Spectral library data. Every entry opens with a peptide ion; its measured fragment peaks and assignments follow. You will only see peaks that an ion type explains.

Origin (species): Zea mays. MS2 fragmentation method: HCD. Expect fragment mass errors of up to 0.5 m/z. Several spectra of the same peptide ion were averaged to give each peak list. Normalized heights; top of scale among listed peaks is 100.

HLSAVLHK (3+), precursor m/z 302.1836
129.11/28 y1-H2O
147.08/14 y1
223.15/49 a2
251.14/100 b2
338.23/12 b3
397.35/8 y3
409.22/10 b4
ID confidence: 95%

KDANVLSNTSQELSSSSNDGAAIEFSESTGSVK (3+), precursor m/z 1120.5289
120.08/31 imm(F)
215.14/38 b4^2
244.12/19 b2
390.17/22 y4
491.24/18 y5
500.20/100 a5
511.19/15 b5-NH3
528.21/36 b5
641.27/34 b6
644.36/22 b12^2
728.35/21 b7
744.45/17 b14^2
794.30/35 y8
941.39/51 y9
942.43/20 y9 isotope
1070.54/100 y10
1071.47/44 y10 isotope
1088.78/50 b22^2
1183.59/43 y11
1184.60/16 y11 isotope
1254.60/25 y12
1255.62/24 y12 isotope
1382.71/17 y14 or b27-H2O^2
ID confidence: 99%

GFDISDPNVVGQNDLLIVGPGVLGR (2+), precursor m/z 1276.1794
598.46/24 y6
655.48/100 y7
656.45/31 y7 isotope
754.57/54 y8
755.58/20 y8 isotope
867.65/34 y9
868.65/16 y9 isotope
980.74/16 y10
981.74/8 y10 isotope
1208.84/8 y12
1322.84/17 y13
1450.94/7 y14
1490.96/5 y15-NH3
1507.96/66 y15
1508.94/47 y15 isotope
1607.05/33 y16
1608.02/26 y16 isotope
1706.11/5 y17
1707.16/5 y17 isotope
1917.04/10 y19
1918.00/12 y19 isotope
ID confidence: 99%